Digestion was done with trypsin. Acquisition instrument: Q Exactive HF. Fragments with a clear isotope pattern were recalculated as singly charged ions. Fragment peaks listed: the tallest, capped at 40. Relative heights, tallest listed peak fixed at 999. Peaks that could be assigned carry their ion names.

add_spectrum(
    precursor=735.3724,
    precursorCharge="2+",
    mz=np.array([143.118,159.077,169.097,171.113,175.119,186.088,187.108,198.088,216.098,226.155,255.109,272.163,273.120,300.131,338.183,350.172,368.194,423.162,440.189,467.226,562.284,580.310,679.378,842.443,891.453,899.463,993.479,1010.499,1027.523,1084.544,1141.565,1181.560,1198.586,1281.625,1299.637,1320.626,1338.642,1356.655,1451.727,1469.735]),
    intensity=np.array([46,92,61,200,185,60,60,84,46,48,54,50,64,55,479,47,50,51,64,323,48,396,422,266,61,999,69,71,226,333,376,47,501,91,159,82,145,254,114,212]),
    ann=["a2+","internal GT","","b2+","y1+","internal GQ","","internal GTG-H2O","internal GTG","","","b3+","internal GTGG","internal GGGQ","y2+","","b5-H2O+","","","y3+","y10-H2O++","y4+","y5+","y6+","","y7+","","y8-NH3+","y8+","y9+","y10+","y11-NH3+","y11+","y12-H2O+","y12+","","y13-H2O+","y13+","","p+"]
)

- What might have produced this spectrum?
  1. IGTGGGQGYVIEYR (secure, 99%)